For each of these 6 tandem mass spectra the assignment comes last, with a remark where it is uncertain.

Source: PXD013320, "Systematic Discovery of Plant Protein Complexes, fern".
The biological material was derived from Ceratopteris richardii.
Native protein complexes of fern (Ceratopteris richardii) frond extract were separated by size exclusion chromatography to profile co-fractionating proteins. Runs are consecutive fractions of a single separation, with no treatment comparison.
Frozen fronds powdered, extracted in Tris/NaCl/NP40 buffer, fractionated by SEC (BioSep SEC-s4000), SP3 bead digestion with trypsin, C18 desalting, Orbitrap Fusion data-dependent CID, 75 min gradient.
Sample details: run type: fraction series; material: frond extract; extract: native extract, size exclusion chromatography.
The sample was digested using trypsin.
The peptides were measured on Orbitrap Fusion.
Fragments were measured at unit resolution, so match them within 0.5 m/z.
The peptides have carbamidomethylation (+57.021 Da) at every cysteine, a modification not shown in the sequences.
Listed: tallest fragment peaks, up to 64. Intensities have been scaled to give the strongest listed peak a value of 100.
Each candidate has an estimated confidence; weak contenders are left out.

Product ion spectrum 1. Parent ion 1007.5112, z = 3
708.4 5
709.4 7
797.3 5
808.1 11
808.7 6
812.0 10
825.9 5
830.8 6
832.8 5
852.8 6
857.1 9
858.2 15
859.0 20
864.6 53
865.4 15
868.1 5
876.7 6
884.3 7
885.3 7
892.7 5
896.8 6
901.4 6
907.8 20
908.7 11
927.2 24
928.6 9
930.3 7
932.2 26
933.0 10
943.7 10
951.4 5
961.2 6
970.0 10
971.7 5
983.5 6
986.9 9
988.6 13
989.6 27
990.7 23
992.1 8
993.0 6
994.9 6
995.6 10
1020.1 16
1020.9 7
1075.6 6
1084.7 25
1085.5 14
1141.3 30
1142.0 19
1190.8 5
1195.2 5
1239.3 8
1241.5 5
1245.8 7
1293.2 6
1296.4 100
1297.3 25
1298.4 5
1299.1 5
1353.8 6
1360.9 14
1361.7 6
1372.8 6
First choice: IWEPNVIEPTLTTTAAAGTDVFDHPPAR picked at isotope +1
Confidence: 85%
Next best: none
Fragment matches: 1353.8 [y13], 864.6 [y17 2+], 971.7 [y19 2+], 1020.1 [y20 2+], 1084.7 [y21 2+], 1141.3 [y22 2+], 1190.8 [y23 2+], 1296.4 [y25 2+], 1360.9 [y26 2+], 907.8 [y26 3+]

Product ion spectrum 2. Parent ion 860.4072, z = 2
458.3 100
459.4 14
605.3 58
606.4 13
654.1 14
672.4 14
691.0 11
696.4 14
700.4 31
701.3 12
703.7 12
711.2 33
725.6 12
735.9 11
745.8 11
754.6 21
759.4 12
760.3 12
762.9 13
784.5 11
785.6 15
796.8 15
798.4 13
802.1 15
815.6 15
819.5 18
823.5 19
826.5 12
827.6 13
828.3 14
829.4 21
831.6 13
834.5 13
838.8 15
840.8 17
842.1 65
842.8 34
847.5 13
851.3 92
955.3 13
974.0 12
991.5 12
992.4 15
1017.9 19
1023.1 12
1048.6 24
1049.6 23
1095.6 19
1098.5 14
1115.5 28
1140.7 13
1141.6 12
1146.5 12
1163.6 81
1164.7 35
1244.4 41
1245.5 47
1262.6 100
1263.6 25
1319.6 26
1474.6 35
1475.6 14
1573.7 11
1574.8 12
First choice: VGEN[+0.9840]GVDSNELFPDVK
Confidence: 45%
Next best: VGENGVDSN[+0.9840]ELFPDVK (5%)
Fragment matches (first sequence): 458.3 [y4], 605.3 [y5], 847.5 [y7], 1048.6 [y9], 1163.6 [y10], 1262.6 [y11], 1319.6 [y12], 672.4 [b7], 759.4 [b8], 1115.5 [b11], 1474.6 [b14], 1573.7 [b15], 700.4 [y6-H2O], 1098.5 [b11-NH3], 851.3 [precursor-H2O 2+], 459.4 [y4 isotope], 606.4 [y5 isotope], 701.3 [y6-H2O isotope], 1164.7 [y10 isotope], 1263.6 [y11 isotope], 1475.6 [b14 isotope], 1574.8 [b15 isotope]

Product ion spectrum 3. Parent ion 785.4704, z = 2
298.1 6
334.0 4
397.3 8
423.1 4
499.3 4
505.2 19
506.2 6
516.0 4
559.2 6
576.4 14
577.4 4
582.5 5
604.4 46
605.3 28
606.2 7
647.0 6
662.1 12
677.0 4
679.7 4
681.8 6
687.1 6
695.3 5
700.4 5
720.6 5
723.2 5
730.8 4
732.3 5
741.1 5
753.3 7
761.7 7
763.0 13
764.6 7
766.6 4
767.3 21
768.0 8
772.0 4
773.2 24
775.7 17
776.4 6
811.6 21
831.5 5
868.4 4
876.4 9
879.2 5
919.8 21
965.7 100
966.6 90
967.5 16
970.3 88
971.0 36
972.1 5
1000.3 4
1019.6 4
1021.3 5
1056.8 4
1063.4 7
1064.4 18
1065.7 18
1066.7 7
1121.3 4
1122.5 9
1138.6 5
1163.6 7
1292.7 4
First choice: LYEVVPPILLDLGK picked at isotope +1
Confidence: 70%
Next best: none
Fragment matches: 965.7 [y9], 1064.4 [y10], 1163.6 [y11], 582.5 [y11 2+], 1292.7 [y12], 647.0 [y12 2+], 505.2 [b4], 604.4 [b5], 576.4 [a5], 775.7 [precursor-H2O 2+], 506.2 [b4 isotope]

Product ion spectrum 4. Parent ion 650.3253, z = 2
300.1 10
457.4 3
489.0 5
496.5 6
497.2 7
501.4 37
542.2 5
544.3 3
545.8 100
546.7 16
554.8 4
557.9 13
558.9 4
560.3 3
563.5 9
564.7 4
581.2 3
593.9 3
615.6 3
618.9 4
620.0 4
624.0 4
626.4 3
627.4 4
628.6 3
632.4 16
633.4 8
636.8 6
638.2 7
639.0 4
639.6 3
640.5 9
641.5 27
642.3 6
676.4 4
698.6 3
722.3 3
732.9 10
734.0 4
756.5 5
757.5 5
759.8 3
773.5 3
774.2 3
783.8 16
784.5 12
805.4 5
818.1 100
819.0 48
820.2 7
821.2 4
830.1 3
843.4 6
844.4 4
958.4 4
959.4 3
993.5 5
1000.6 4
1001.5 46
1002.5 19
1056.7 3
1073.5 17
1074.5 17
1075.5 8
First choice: ILDDSTLEISGH
Confidence: 85%
Next best: none
Fragment matches: 300.1 [y3], 542.2 [y5], 756.5 [y7], 843.4 [y8], 958.4 [y9], 1073.5 [y10], 457.4 [b4], 544.3 [b5], 1000.6 [b9], 627.4 [b6-H2O], 641.5 [precursor-H2O 2+], 959.4 [y9 isotope]

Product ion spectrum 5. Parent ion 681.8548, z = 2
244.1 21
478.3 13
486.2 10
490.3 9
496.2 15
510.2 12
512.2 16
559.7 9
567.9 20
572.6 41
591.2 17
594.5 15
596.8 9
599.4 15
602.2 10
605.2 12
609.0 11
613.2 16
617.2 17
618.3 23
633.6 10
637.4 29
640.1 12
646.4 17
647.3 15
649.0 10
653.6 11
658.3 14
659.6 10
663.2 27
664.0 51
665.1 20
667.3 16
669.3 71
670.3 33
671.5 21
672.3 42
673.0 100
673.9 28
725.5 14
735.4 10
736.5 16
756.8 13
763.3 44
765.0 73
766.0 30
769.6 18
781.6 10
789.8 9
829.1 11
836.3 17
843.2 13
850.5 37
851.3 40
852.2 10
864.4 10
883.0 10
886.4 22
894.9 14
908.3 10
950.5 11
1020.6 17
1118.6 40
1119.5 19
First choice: LEVAVSGDSM[+15.9949]IPK picked at isotope +1
Confidence: 99%
Next best: none
Fragment matches: 244.1 [y2], 591.2 [y5], 763.3 [y7], 850.5 [y8], 1020.6 [y10], 512.2 [b5], 599.4 [b6], 1118.6 [b11], 486.2 [y4-H2O], 672.3 [precursor-H2O 2+]

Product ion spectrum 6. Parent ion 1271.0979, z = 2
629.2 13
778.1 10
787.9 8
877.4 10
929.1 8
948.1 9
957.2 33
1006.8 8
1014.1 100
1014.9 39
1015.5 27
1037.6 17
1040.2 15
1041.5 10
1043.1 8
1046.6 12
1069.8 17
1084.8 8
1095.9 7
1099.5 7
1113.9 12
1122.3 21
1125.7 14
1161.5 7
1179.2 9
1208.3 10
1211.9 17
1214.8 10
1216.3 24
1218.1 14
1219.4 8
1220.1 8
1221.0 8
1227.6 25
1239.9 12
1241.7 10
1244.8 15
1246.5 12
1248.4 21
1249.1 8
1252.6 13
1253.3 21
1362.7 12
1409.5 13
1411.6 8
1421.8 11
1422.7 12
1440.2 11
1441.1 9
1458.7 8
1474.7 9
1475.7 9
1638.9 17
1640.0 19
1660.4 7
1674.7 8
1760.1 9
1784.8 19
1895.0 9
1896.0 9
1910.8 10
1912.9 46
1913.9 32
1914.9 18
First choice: DAGGDNVPGPWISNDTSLIDVNER
Confidence: 90%
Next best: none
Fragment matches: 1046.6 [y9], 1362.7 [y12], 1912.9 [y17], 957.2 [y17 2+], 1006.8 [y18 2+], 629.2 [b7], 1458.7 [y13-NH3], 1895.0 [y17-H2O], 1896.0 [y17-H2O isotope], 1913.9 [y17 isotope]